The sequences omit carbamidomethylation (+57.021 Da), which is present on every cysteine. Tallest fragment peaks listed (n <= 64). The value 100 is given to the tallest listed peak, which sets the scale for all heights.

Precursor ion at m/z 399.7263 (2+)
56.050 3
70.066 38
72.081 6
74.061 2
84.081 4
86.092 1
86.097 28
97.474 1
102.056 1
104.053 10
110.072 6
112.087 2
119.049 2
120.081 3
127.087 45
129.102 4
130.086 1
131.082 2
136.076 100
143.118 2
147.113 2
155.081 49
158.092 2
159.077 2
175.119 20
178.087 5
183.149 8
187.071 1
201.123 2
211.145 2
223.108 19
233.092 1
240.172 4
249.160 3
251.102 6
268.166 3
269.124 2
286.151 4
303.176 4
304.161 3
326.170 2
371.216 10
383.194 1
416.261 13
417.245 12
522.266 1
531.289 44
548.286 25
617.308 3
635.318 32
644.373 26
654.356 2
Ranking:
* GPIDIQR (99%)
Modified residues: none; Elemental formula: C34H59N11O11; Precursor mass error: -1.9 ppm; Share of listed intensity explained: 53%; Bonds covered: 6 of 6; Measured neutral mass: 797.438 Da; Residues whose order the peaks leave open: none
Fragment assignments: 175.119 (y(1)), 303.176 (y(2)), 416.261 (y(3)), 531.289 (y(4)), 644.373 (y(5)), 371.216 (y(6)++), 155.081 (b(2)), 268.166 (b(3)), 383.194 (b(4)), 158.092 (y(1)-NH3), 286.151 (y(2)-NH3), 127.087 (a(2)), 240.172 (a(3)), 183.149 (PI-CO internal), 211.145 (PI internal), 326.170 (PID internal), 70.066 (Imm-P), 86.097 (Imm-L/I), 112.087 (Imm-R-NH3)

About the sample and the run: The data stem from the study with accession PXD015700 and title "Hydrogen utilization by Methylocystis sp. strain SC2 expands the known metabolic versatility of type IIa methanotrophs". The sample is from Methylocystis hydrogenophila. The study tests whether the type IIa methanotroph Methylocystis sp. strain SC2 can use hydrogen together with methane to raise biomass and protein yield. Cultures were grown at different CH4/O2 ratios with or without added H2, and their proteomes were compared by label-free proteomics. Sample conditions: strain: SC2; material: cells. The digestion used trypsin. The data come from Q Exactive.